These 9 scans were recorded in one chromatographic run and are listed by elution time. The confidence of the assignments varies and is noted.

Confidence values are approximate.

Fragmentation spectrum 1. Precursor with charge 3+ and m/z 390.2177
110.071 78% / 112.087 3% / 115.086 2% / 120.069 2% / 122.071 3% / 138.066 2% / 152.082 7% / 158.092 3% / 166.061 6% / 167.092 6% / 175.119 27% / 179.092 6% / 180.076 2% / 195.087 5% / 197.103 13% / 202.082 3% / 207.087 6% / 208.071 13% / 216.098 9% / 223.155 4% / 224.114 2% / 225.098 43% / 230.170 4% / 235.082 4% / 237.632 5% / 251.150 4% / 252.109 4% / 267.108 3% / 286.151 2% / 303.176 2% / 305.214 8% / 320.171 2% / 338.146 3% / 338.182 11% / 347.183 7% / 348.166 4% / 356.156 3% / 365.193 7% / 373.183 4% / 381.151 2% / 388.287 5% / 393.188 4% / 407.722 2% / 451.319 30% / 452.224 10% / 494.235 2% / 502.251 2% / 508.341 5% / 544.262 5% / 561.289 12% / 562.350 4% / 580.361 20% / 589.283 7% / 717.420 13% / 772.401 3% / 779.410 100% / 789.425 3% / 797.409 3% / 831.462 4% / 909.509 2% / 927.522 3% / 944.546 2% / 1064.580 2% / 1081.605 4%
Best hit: SHLNHEK[+304.2071]
Probability: 99%
Chemical formula: C44[13C]7H82N14[15N]2O15
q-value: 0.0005
Neutral mass: 1167.631 Da
Residues the ladder does not order: none
Explained peaks:
110.071 78% imm(H) / 112.087 3% unknown / 115.086 2% unknown / 120.069 2% unknown / 122.071 3% unknown / 138.066 2% unknown / 152.082 7% unknown / 158.092 3% unknown / 166.061 6% unknown / 167.092 6% unknown / 175.119 27% unknown / 179.092 6% unknown / 180.076 2% unknown / 195.087 5% unknown / 197.103 13% a2 / 202.082 3% unknown / 207.087 6% b2-H2O / 208.071 13% unknown / 216.098 9% unknown / 223.155 4% int HL-CO / 224.114 2% int NH-CO / 225.098 43% b2 / 230.170 4% unknown / 235.082 4% unknown / 237.632 5% unknown / 251.150 4% int HL / 252.109 4% int NH / 267.108 3% int HE / 286.151 2% unknown / 303.176 2% unknown / 305.214 8% intact tag / 320.171 2% b3-H2O / 338.146 3% unknown / 338.182 11% b3 / 347.183 7% unknown / 348.166 4% unknown / 356.156 3% unknown / 365.193 7% int HLN / 373.183 4% unknown / 381.151 2% int NHE / 388.287 5% unknown / 393.188 4% unknown / 407.722 2% y4-NH3²⁺ / 451.319 30% y1 / 452.224 10% b4 / 494.235 2% int LNHE / 502.251 2% int HLNH / 508.341 5% unknown / 544.262 5% unknown / 561.289 12% a5 / 562.350 4% y2-H2O / 580.361 20% y2 / 589.283 7% b5 / 717.420 13% y3 / 772.401 3% unknown / 779.410 100% unknown / 789.425 3% unknown / 797.409 3% unknown / 831.462 4% y4 / 909.509 2% unknown / 927.522 3% y5-NH3 / 944.546 2% y5 / 1064.580 2% y6-NH3 / 1081.605 4% y6

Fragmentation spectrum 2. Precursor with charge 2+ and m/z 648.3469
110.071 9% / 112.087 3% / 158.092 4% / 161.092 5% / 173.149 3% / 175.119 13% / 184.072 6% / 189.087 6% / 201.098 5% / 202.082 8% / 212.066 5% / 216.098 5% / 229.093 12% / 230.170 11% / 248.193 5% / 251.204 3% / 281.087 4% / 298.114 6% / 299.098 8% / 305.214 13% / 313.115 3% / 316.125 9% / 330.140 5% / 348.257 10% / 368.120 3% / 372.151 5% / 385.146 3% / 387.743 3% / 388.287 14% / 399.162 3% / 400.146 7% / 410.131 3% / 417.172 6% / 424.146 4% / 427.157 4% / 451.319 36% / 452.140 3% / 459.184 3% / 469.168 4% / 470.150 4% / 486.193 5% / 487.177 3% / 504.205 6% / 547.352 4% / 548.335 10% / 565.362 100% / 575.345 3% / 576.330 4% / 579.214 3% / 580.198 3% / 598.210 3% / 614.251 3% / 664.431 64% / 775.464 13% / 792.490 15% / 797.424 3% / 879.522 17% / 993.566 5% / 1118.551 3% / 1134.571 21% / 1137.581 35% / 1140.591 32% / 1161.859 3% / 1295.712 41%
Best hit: TSNNSQVNK[+304.2071]
Probability: 99%
Chemical formula: C46[13C]7H91N15[15N]2O20
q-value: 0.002
Neutral mass: 1294.679 Da
Residues the ladder does not order: T1-S2
Explained peaks:
110.071 9% unknown / 112.087 3% unknown / 158.092 4% unknown / 161.092 5% a2 / 173.149 3% unknown / 175.119 13% unknown / 184.072 6% int SN-H2O / 189.087 6% b2 / 201.098 5% int NN-CO / 202.082 8% int SN / 212.066 5% unknown / 216.098 5% int SQ / 229.093 12% int NN / 230.170 11% unknown / 248.193 5% unknown / 251.204 3% unknown / 281.087 4% unknown / 298.114 6% int SNN-H2O / 299.098 8% unknown / 305.214 13% intact tag / 313.115 3% unknown / 316.125 9% int SNN / 330.140 5% int NSQ / 348.257 10% unknown / 368.120 3% unknown / 372.151 5% unknown / 385.146 3% unknown / 387.743 3% unknown / 388.287 14% unknown / 399.162 3% b4-H2O / 400.146 7% b4-NH3 / 410.131 3% unknown / 417.172 6% b4 / 424.146 4% unknown / 427.157 4% unknown / 451.319 36% y1 / 452.140 3% unknown / 459.184 3% unknown / 469.168 4% unknown / 470.150 4% unknown / 486.193 5% b5-H2O / 487.177 3% b5-NH3 / 504.205 6% b5 / 547.352 4% y2-H2O / 548.335 10% y2-NH3 / 565.362 100% y2 / 575.345 3% unknown / 576.330 4% unknown / 579.214 3% unknown / 580.198 3% unknown / 598.210 3% unknown / 614.251 3% b6-H2O / 664.431 64% y3 / 775.464 13% y4-NH3 / 792.490 15% y4 / 797.424 3% unknown / 879.522 17% y5 / 993.566 5% y6 / 1118.551 3% unknown / 1134.571 21% unknown / 1137.581 35% unknown / 1140.591 32% unknown / 1161.859 3% unknown / 1295.712 41% unknown

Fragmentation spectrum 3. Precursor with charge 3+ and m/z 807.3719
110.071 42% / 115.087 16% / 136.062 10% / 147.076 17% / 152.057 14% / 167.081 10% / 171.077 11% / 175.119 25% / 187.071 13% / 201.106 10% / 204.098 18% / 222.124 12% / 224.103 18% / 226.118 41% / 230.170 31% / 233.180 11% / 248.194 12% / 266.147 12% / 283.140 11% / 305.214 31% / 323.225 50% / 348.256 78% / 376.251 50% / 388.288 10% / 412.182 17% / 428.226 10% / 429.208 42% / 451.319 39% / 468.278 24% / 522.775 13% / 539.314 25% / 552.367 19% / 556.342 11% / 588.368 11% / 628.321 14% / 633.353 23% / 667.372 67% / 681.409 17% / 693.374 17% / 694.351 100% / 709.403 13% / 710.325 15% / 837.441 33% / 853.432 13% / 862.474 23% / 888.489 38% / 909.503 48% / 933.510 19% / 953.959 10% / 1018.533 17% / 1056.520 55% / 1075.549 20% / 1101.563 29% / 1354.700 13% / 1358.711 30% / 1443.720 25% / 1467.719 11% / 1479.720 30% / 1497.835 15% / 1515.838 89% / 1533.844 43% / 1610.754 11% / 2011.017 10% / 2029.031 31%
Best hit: [+304.2071]-YAQTS[+79.9663]PQGM[+15.9949]PQHPPAPQGQ
Probability: 85%
Other possibilities: [+304.2071]-YAQT[+79.9663]SPQGM[+15.9949]PQHPPAPQGQ (10%)
The peaks do not settle the modification site.
Chemical formula: C95[13C]7H156N27[15N]2O35PS
Neutral mass: 2419.094 Da
Residues the ladder does not order: T4-M9, P10-H12, P13-A15, P16-Q17
Explained peaks under the best match:
110.071 42% imm(H) / 115.087 16% unknown / 136.062 10% unknown / 147.076 17% y1 / 152.057 14% unknown / 167.081 10% unknown / 171.077 11% unknown / 175.119 25% unknown / 187.071 13% y2-NH3 / 201.106 10% unknown / 204.098 18% y2 / 222.124 12% unknown / 224.103 18% unknown / 226.118 41% unknown / 230.170 31% unknown / 233.180 11% unknown / 248.194 12% unknown / 266.147 12% unknown / 283.140 11% int PQG / 305.214 31% intact tag / 323.225 50% unknown / 348.256 78% unknown / 376.251 50% unknown / 388.288 10% unknown / 412.182 17% y4-NH3 / 428.226 10% unknown / 429.208 42% y4 / 451.319 39% unknown / 468.278 24% b1 / 522.775 13% unknown / 539.314 25% b2 / 552.367 19% unknown / 556.342 11% unknown / 588.368 11% unknown / 628.321 14% int PQHPPA / 633.353 23% unknown / 667.372 67% b3 / 681.409 17% unknown / 693.374 17% unknown / 694.351 100% y7 / 709.403 13% unknown / 710.325 15% unknown / 837.441 33% b5-H3PO4 / 853.432 13% unknown / 862.474 23% unknown / 888.489 38% unknown / 909.503 48% unknown / 933.510 19% unknown / 953.959 10% unknown / 1018.533 17% unknown / 1056.520 55% y10 / 1075.549 20% unknown / 1101.563 29% unknown / 1354.700 13% unknown / 1358.711 30% unknown / 1443.720 25% unknown / 1467.719 11% unknown / 1479.720 30% unknown / 1497.835 15% unknown / 1515.838 89% unknown / 1533.844 43% unknown / 1610.754 11% unknown / 2011.017 10% unknown / 2029.031 31% unknown

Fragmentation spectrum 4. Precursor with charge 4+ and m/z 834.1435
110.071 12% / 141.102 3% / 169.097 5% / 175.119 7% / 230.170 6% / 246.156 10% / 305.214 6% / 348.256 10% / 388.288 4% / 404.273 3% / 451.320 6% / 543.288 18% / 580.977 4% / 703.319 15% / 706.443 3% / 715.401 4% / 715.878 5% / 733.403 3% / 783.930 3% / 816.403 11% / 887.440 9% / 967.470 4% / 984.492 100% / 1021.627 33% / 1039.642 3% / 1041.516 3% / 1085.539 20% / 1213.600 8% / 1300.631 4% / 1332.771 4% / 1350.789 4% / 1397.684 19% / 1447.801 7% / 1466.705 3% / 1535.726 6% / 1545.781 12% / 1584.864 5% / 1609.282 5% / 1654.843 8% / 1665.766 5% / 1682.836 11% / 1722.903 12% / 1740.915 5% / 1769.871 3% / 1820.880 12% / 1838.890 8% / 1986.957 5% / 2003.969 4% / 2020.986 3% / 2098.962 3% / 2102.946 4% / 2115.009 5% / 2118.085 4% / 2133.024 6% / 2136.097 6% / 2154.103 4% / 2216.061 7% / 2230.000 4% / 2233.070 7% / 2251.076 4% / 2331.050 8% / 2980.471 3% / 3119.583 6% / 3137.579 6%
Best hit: [+304.2071]-QK[+304.2071]SS[+79.9663]PVN[+0.9840]NHS[+79.9663]SPSQTPALC[+57.0215]PAEAR with an M+1 precursor
Probability: 60%
Other possibilities: [+304.2071]-QK[+304.2071]SSPVNNHS[+79.9663]S[+79.9663]PSQTPALC[+57.0215]PAEAR with an M+2 precursor (25%); other (15%)
Neutral mass: 3332.545 Da (M+1 peak)
Explained peaks under the best match:
110.071 12% imm(H) / 141.102 3% int PA-CO / 169.097 5% int PA / 175.119 7% y1 / 230.170 6% unknown / 246.156 10% y2 / 305.214 6% intact tag / 348.256 10% unknown / 388.288 4% unknown / 404.273 3% unknown / 451.320 6% unknown / 543.288 18% y5 / 580.977 4% unknown / 703.319 15% y6 / 706.443 3% unknown / 715.401 4% unknown / 715.878 5% b7²⁺ / 733.403 3% unknown / 783.930 3% unknown / 816.403 11% y7 / 887.440 9% y8 / 967.470 4% y9-NH3 / 984.492 100% y9 / 1021.627 33% b4-H3PO4 / 1039.642 3% unknown / 1041.516 3% unknown / 1085.539 20% y10 / 1213.600 8% y11 / 1300.631 4% y12 / 1332.771 4% b7-H3PO4 / 1350.789 4% unknown / 1397.684 19% y13 / 1447.801 7% unknown / 1466.705 3% y14-H2O / 1535.726 6% unknown / 1545.781 12% unknown / 1584.864 5% unknown / 1609.282 5% unknown / 1654.843 8% unknown / 1665.766 5% unknown / 1682.836 11% unknown / 1722.903 12% unknown / 1740.915 5% unknown / 1769.871 3% unknown / 1820.880 12% unknown / 1838.890 8% unknown / 1986.957 5% unknown / 2003.969 4% unknown / 2020.986 3% unknown / 2098.962 3% unknown / 2102.946 4% b13-NH3 / 2115.009 5% unknown / 2118.085 4% unknown / 2133.024 6% unknown / 2136.097 6% unknown / 2154.103 4% unknown / 2216.061 7% unknown / 2230.000 4% b14-H2O / 2233.070 7% unknown / 2251.076 4% unknown / 2331.050 8% b15-H2O / 2980.471 3% unknown / 3119.583 6% unknown / 3137.579 6% unknown

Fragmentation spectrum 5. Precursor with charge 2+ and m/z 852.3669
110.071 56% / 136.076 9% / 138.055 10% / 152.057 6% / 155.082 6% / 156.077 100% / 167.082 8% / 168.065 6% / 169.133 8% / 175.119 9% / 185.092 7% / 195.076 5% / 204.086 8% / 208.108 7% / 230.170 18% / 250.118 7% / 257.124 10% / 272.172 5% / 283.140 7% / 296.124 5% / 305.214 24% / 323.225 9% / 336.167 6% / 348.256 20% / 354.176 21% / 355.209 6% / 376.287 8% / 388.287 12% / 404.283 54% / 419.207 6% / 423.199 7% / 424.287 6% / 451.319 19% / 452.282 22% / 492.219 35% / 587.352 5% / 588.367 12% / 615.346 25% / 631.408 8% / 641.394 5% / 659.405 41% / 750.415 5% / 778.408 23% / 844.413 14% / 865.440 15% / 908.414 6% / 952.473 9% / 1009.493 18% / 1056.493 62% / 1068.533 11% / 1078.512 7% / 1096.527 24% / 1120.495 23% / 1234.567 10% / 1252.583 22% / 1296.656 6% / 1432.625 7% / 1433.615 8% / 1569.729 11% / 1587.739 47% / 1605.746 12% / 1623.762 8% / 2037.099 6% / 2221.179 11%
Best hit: [+304.2071]-FYYSSGSSS[+79.9663]PTH
Probability: 95%
Chemical formula: C67[13C]7H104N15[15N]2O27P
Neutral mass: 1702.719 Da
Residues the ladder does not order: S8-S9
Explained peaks:
110.071 56% imm(H) / 136.076 9% imm(Y) / 138.055 10% unknown / 152.057 6% unknown / 155.082 6% unknown / 156.077 100% y1 / 167.082 8% unknown / 168.065 6% unknown / 169.133 8% unknown / 175.119 9% unknown / 185.092 7% unknown / 195.076 5% unknown / 204.086 8% unknown / 208.108 7% unknown / 230.170 18% unknown / 250.118 7% unknown / 257.124 10% y2 / 272.172 5% unknown / 283.140 7% unknown / 296.124 5% unknown / 305.214 24% intact tag / 323.225 9% unknown / 336.167 6% y3-H2O / 348.256 20% unknown / 354.176 21% y3 / 355.209 6% unknown / 376.287 8% unknown / 388.287 12% unknown / 404.283 54% unknown / 419.207 6% unknown / 423.199 7% y4-H3PO4 / 424.287 6% a1 / 451.319 19% unknown / 452.282 22% b1 / 492.219 35% unknown / 587.352 5% a2 / 588.367 12% unknown / 615.346 25% b2 / 631.408 8% unknown / 641.394 5% unknown / 659.405 41% unknown / 750.415 5% a3 / 778.408 23% b3 / 844.413 14% unknown / 865.440 15% b4 / 908.414 6% unknown / 952.473 9% b5 / 1009.493 18% b6 / 1056.493 62% unknown / 1068.533 11% a7 / 1078.512 7% b7-H2O / 1096.527 24% b7 / 1120.495 23% unknown / 1234.567 10% unknown / 1252.583 22% b9-H3PO4 / 1296.656 6% unknown / 1432.625 7% unknown / 1433.615 8% unknown / 1569.729 11% unknown / 1587.739 47% unknown / 1605.746 12% unknown / 1623.762 8% unknown / 2037.099 6% unknown / 2221.179 11% unknown

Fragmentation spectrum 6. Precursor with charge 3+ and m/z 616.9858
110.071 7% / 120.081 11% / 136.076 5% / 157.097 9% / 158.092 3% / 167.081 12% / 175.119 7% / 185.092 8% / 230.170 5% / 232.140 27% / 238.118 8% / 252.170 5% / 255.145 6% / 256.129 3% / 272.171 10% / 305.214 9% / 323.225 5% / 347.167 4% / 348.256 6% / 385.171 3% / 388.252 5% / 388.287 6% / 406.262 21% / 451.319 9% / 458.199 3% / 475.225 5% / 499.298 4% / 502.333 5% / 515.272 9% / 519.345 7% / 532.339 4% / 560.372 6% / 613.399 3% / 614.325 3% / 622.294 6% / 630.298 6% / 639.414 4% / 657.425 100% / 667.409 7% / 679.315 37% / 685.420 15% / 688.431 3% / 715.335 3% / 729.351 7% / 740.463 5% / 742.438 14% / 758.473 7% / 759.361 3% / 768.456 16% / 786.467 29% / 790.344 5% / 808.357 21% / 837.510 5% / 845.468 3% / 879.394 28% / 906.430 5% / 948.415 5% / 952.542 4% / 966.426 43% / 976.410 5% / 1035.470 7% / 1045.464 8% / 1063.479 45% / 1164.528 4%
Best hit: [+304.2071]-TLS[-18.0106]PTPSAEGFQDGR
Probability: 85%
Other possibilities: other (15%)
Chemical formula: C74[13C]7H126N20[15N]2O27
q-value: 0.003
Neutral mass: 1847.936 Da
Residues the ladder does not order: S3-P4
Explained peaks:
110.071 7% unknown / 120.081 11% imm(F) / 136.076 5% unknown / 157.097 9% int PS-CO / 158.092 3% y1-NH3 / 167.081 12% int S[-18.0106]P / 175.119 7% y1 / 185.092 8% int PS / 230.170 5% unknown / 232.140 27% y2 / 238.118 8% y4²⁺ / 252.170 5% unknown / 255.145 6% unknown / 256.129 3% int PSA / 272.171 10% unknown / 305.214 9% intact tag / 323.225 5% unknown / 347.167 4% y3 / 348.256 6% unknown / 385.171 3% int PSAE / 388.252 5% unknown / 388.287 6% unknown / 406.262 21% b1 / 451.319 9% unknown / 458.199 3% y4-NH3 / 475.225 5% y4 / 499.298 4% unknown / 502.333 5% unknown / 515.272 9% unknown / 519.345 7% b2 / 532.339 4% unknown / 560.372 6% a3 / 613.399 3% unknown / 614.325 3% unknown / 622.294 6% y5 / 630.298 6% unknown / 639.414 4% unknown / 657.425 100% a4 / 667.409 7% b4-H2O / 679.315 37% y6 / 685.420 15% b4 / 688.431 3% unknown / 715.335 3% unknown / 729.351 7% unknown / 740.463 5% unknown / 742.438 14% unknown / 758.473 7% a5 / 759.361 3% unknown / 768.456 16% b5-H2O / 786.467 29% b5 / 790.344 5% y7-H2O / 808.357 21% y7 / 837.510 5% unknown / 845.468 3% unknown / 879.394 28% y8 / 906.430 5% unknown / 948.415 5% y9-H2O / 952.542 4% b7-H2O / 966.426 43% y9 / 976.410 5% unknown / 1035.470 7% unknown / 1045.464 8% y10-H2O / 1063.479 45% y10 / 1164.528 4% y11

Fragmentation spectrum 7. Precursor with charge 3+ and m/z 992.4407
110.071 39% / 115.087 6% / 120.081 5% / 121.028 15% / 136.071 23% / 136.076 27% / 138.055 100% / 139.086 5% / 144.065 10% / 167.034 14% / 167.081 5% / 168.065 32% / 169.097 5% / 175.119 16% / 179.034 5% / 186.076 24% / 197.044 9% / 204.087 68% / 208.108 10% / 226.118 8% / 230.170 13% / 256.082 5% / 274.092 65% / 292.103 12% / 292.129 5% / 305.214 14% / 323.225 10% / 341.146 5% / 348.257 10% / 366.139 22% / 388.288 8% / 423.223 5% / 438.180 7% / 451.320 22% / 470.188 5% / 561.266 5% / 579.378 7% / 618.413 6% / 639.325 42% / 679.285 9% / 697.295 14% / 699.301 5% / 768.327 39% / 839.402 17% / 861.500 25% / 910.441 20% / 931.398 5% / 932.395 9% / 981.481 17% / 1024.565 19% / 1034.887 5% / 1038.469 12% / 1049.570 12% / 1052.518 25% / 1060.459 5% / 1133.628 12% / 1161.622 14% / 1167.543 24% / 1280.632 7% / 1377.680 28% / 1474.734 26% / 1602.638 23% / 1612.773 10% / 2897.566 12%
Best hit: [+304.2071]-VTLQDYHLPDS[+79.9663]DEDEDEETAIR with an M+1 precursor
Probability: 50%
Other possibilities: [+304.2071]-VTLQDYHLPDSDEDEDEET[+79.9663]AIR with an M+1 precursor (10%); other (40%)
The peaks do not settle the modification site.
Neutral mass: 2974.300 Da (M+1 peak)
Explained peaks under the best match:
110.071 39% imm(H) / 115.087 6% unknown / 120.081 5% unknown / 121.028 15% unknown / 136.071 23% unknown / 136.076 27% imm(Y) / 138.055 100% unknown / 139.086 5% unknown / 144.065 10% unknown / 167.034 14% unknown / 167.081 5% unknown / 168.065 32% unknown / 169.097 5% unknown / 175.119 16% y1 / 179.034 5% unknown / 186.076 24% unknown / 197.044 9% unknown / 204.087 68% unknown / 208.108 10% unknown / 226.118 8% unknown / 230.170 13% unknown / 256.082 5% unknown / 274.092 65% unknown / 292.103 12% unknown / 292.129 5% unknown / 305.214 14% intact tag / 323.225 10% unknown / 341.146 5% unknown / 348.257 10% unknown / 366.139 22% unknown / 388.288 8% unknown / 423.223 5% unknown / 438.180 7% unknown / 451.320 22% unknown / 470.188 5% unknown / 561.266 5% unknown / 579.378 7% unknown / 618.413 6% b3 / 639.325 42% unknown / 679.285 9% unknown / 697.295 14% unknown / 699.301 5% unknown / 768.327 39% unknown / 839.402 17% unknown / 861.500 25% b5 / 910.441 20% unknown / 931.398 5% unknown / 932.395 9% unknown / 981.481 17% unknown / 1024.565 19% b6 / 1034.887 5% unknown / 1038.469 12% unknown / 1049.570 12% unknown / 1052.518 25% unknown / 1060.459 5% unknown / 1133.628 12% a7 / 1161.622 14% b7 / 1167.543 24% unknown / 1280.632 7% unknown / 1377.680 28% unknown / 1474.734 26% unknown / 1602.638 23% y14-H3PO4 / 1612.773 10% unknown / 2897.566 12% unknown

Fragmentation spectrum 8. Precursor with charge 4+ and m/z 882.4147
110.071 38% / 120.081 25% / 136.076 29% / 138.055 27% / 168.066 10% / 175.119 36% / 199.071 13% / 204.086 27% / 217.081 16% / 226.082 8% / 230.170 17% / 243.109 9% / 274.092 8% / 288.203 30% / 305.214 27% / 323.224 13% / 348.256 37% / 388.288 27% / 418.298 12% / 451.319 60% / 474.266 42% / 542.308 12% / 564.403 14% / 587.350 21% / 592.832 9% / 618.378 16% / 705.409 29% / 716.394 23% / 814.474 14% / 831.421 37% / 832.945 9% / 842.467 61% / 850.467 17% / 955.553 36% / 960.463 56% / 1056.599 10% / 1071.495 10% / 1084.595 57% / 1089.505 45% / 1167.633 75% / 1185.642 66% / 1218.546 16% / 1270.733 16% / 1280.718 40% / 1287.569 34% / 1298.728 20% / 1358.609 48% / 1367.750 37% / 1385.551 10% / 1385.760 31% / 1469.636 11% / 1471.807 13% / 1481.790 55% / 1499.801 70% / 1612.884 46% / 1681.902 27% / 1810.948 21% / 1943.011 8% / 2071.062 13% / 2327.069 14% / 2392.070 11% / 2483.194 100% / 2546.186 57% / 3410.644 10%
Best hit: [+304.2071]-IAESHLQ[+0.9840]TISNLSENQAS[+79.9663]EEEDELGELR
Probability: 90%
Chemical formula: C137[13C]7H234N37[15N]2O61P
Neutral mass: 3525.630 Da
Residues the ladder does not order: A2-E3, E14-N15, G25-E26
Explained peaks:
110.071 38% imm(H) / 120.081 25% unknown / 136.076 29% unknown / 138.055 27% unknown / 168.066 10% unknown / 175.119 36% y1 / 199.071 13% int ES-H2O / 204.086 27% unknown / 217.081 16% int ES / 226.082 8% unknown / 230.170 17% unknown / 243.109 9% int NQ / 274.092 8% unknown / 288.203 30% y2 / 305.214 27% intact tag / 323.224 13% unknown / 348.256 37% unknown / 388.288 27% unknown / 418.298 12% b1 / 451.319 60% unknown / 474.266 42% y4 / 542.308 12% unknown / 564.403 14% unknown / 587.350 21% y5 / 592.832 9% unknown / 618.378 16% b3 / 705.409 29% b4 / 716.394 23% y6 / 814.474 14% a5 / 831.421 37% y7 / 832.945 9% unknown / 842.467 61% b5 / 850.467 17% b13²⁺ / 955.553 36% b6 / 960.463 56% y8 / 1056.599 10% a7 / 1071.495 10% y9-H2O / 1084.595 57% b7 / 1089.505 45% y9 / 1167.633 75% b8-H2O / 1185.642 66% b8 / 1218.546 16% y10 / 1270.733 16% a9 / 1280.718 40% b9-H2O / 1287.569 34% y11-H3PO4 / 1298.728 20% b9 / 1358.609 48% y12-H3PO4 / 1367.750 37% b10-H2O / 1385.551 10% y11 / 1385.760 31% b10 / 1469.636 11% unknown / 1471.807 13% a11 / 1481.790 55% b11-H2O / 1499.801 70% b11 / 1612.884 46% b12 / 1681.902 27% b13-H2O / 1810.948 21% b14-H2O / 1943.011 8% b15 / 2071.062 13% b16 / 2327.069 14% unknown / 2392.070 11% unknown / 2483.194 100% unknown / 2546.186 57% unknown / 3410.644 10% unknown

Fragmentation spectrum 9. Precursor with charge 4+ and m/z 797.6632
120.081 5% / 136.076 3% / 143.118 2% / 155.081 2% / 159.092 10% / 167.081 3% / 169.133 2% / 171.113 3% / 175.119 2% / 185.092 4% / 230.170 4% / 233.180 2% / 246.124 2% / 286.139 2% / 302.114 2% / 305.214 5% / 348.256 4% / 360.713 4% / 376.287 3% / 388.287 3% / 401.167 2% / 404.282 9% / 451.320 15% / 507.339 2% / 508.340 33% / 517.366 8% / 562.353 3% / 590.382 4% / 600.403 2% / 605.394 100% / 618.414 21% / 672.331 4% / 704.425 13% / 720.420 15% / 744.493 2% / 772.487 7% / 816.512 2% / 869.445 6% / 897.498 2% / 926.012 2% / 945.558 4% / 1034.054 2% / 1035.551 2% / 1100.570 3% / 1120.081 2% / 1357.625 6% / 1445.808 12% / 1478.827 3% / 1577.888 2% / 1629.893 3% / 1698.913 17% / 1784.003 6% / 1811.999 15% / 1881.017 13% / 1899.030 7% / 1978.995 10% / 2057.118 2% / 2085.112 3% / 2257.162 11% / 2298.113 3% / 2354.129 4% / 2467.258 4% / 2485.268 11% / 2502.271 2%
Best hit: [+304.2071]-VLTPTQ[+0.9840]VMNRPS[+79.9663]SISWDGLDPGK[+304.2071]
Probability: 75%
Other possibilities: [+304.2071]-VLTPTQVMN[+0.9840]RPS[+79.9663]SISWDGLDPGK[+304.2071] (15%)
Neutral mass: 3186.624 Da
Explained peaks under the best match:
120.081 5% unknown / 136.076 3% unknown / 143.118 2% int GL-CO / 155.081 2% int PG / 159.092 10% imm(W) / 167.081 3% unknown / 169.133 2% unknown / 171.113 3% int GL / 175.119 2% unknown / 185.092 4% unknown / 230.170 4% unknown / 233.180 2% unknown / 246.124 2% unknown / 286.139 2% int DGL / 302.114 2% int WD / 305.214 5% intact tag / 348.256 4% unknown / 360.713 4% y4²⁺ / 376.287 3% a1 / 388.287 3% unknown / 401.167 2% int DGLD / 404.282 9% b1 / 451.320 15% y1 / 507.339 2% unknown / 508.340 33% y2 / 517.366 8% b2 / 562.353 3% unknown / 590.382 4% unknown / 600.403 2% b3-H2O / 605.394 100% y3 / 618.414 21% b3 / 672.331 4% unknown / 704.425 13% unknown / 720.420 15% y4 / 744.493 2% unknown / 772.487 7% unknown / 816.512 2% b5 / 869.445 6% unknown / 897.498 2% unknown / 926.012 2% unknown / 945.558 4% b6 / 1034.054 2% unknown / 1035.551 2% unknown / 1100.570 3% b17-H3PO4²⁺ / 1120.081 2% unknown / 1357.625 6% unknown / 1445.808 12% b10 / 1478.827 3% unknown / 1577.888 2% unknown / 1629.893 3% unknown / 1698.913 17% b13-H3PO4 / 1784.003 6% unknown / 1811.999 15% b14-H3PO4 / 1881.017 13% unknown / 1899.030 7% b15-H3PO4 / 1978.995 10% b15-H2O / 2057.118 2% unknown / 2085.112 3% b16-H3PO4 / 2257.162 11% b18-H3PO4 / 2298.113 3% b17 / 2354.129 4% y18-H2O / 2467.258 4% unknown / 2485.268 11% b20-H3PO4 / 2502.271 2% unknown

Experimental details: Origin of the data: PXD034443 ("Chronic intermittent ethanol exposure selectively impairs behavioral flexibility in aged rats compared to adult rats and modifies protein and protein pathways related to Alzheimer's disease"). Sample source (organism): Rattus norvegicus. Young adult (8 weeks) and aged (70 weeks) rats received ethanol or water by gavage every other day ten times, then were tested for spatial memory and behavioral flexibility. Hippocampal proteomes and phosphoproteomes were compared between ethanol- and water-treated rats within each age group using TMTpro multiplexing, with one plex per age group fractionated into many runs. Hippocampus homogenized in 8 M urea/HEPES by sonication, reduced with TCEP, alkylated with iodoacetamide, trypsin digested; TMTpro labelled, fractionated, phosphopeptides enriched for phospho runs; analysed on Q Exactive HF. Sample details: material: hippocampus; time: aged (70 weeks old at start); extract: phosphopeptide enrichment; tmt mix: ethanol gavage and water gavage rats; fraction: 5. Enzymatic digestion was performed using trypsin. The data come from Q Exactive HF.